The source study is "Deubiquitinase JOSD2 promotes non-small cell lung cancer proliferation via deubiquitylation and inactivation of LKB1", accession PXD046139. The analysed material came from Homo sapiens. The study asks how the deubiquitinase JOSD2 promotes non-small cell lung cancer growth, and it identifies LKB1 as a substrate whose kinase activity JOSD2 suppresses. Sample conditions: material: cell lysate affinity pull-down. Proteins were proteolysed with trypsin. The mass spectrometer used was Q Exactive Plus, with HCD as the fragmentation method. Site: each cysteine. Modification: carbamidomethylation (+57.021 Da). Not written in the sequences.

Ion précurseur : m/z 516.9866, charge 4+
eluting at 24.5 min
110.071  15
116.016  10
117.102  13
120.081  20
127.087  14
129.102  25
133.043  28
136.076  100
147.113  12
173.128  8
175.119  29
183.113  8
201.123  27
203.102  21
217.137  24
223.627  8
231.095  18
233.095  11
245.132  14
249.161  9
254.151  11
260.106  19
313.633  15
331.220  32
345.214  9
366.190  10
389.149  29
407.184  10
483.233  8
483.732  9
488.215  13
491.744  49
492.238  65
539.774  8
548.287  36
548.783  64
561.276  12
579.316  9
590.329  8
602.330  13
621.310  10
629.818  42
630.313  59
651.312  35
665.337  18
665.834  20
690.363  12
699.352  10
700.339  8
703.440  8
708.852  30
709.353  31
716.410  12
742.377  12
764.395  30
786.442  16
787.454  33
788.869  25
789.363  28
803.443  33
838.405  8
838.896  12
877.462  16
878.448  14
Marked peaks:
- 175.119: y1 +R
- 331.220: y2 +R
- 223.627: y3^2 +D
- 561.276: y4 +N[Deamidated]
- 407.184: y6^2 +HD
- 492.238: y8^2 +GL
- 548.783: y9^2 +L
- 366.190: y9^3
- 630.313: y10^2 +Y
- 665.834: y11^2 +A
- 709.353: y12^2 +S
- 789.363: y13^2 +C
- 838.896: y14^2 +V
- 260.106: b2 +VC
- 389.149: b3 +E
- 488.215: b4 +V
- 483.233: y8-H2O^2
- 539.774: y9-H2O^2
- 621.310: y10-H2O^2
- 700.339: y12-H2O^2
- 110.071: imm(H)
- 133.043: imm(C(cam))
- 136.076: imm(Y)
- 483.732: y8-H2O^2 iso1
Peptide call: VCEVCSAYLGLHDN[Deamidated]DRR (confidence 98%)
Chemical formula: C84H133N27O30S2
Intensity explained: 46%
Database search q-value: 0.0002
Precursor neutral mass: 2063.917 Da
Order taken from the database: V1-C2, G10-L11, H12-D13